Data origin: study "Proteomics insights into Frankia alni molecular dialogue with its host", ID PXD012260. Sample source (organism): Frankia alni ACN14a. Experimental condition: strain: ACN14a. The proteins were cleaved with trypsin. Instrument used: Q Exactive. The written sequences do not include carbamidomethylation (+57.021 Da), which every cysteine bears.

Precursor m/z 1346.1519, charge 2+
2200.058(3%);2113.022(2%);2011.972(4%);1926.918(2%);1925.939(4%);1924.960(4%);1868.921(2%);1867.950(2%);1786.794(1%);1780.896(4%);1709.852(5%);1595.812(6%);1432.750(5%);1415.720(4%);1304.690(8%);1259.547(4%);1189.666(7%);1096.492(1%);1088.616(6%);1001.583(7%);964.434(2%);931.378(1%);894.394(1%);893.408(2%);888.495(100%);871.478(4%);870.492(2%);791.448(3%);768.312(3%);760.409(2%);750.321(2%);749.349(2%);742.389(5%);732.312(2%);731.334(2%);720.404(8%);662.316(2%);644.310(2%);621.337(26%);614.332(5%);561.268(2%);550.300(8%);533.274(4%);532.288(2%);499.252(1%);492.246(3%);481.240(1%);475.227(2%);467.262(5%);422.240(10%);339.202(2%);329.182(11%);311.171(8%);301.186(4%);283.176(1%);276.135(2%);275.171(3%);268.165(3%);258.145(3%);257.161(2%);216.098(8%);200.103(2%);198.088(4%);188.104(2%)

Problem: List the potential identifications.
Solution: NTIYSTSGSANYQDTSIPAVAQFQK
Match confidence: very strong
Not ruled out: none

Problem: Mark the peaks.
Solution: 188.104 = a2, 198.088 = b2-H2O, 200.103 = internal-AQ, 216.098 = b2, 257.161 = y2-H2O, 258.145 = y2-NH3, 268.165 = internal-PAV, 275.171 = y2, 276.135 = internal-QF, 301.186 = a3, 311.171 = b3-H2O, 329.182 = b3, 339.202 = internal-PAVA, 422.240 = y3, 467.262 = internal-PAVAQ, 492.246 = b4, 532.288 = y4-H2O, 533.274 = y4-NH3, 550.300 = y4, 561.268 = b5-H2O, 614.332 = internal-PAVAQF, 621.337 = y5, 662.316 = b6-H2O, 720.404 = y6, 749.349 = b7-H2O, 791.448 = y7, 871.478 = y8-NH3, 888.495 = y8, 893.408 = b9-H2O, 894.394 = b9-NH3, 964.434 = b10-H2O, 1001.583 = y9, 1088.616 = y10, 1096.492 = b11, 1189.666 = y11, 1259.547 = b12, 1304.690 = y12, 1415.720 = y13-NH3, 1432.750 = y13, 1595.812 = y14, 1709.852 = y15, 1780.896 = y16, 1786.794 = b17-NH3, 1924.960 = y18, 2011.972 = y19, 2113.022 = y20, 2200.058 = y21

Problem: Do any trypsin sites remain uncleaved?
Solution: There are none.